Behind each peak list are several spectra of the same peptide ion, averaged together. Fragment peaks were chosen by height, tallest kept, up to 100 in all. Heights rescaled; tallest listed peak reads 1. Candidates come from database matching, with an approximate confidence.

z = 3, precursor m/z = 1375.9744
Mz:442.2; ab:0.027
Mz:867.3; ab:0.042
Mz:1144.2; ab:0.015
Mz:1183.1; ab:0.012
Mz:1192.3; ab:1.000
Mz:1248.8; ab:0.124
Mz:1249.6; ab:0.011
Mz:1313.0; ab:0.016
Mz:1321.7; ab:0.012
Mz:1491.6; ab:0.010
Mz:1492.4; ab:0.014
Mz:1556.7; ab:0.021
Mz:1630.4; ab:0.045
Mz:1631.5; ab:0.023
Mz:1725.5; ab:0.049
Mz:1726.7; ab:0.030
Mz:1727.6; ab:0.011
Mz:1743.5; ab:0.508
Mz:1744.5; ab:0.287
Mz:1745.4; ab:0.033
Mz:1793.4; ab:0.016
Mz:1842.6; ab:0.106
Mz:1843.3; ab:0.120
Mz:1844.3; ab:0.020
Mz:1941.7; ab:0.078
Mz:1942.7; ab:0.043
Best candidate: GQEEGGGWDVEEDLELPPELDVPSGVAGGAEDGFFVPPTK [60%]
Fragment matches: {"y4": 442.2, "y18(2+)": 867.3, "b11": 1144.2, "y24(2+)": 1192.3, "y25(2+)": 1248.8, "y15": 1491.6, "y30(2+)": 1556.7, "b15": 1630.4, "b15 isotope": 1631.5, "b16-H2O": 1725.5, "b16-H2O isotope": 1726.7, "b16": 1743.5, "b16 isotope": 1744.5, "b36(2+)": 1843.3}

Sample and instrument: Source organism: Rattus norvegicus. Fragmentation was done with CID. The fragment scans are low resolution (about ±0.5 m/z).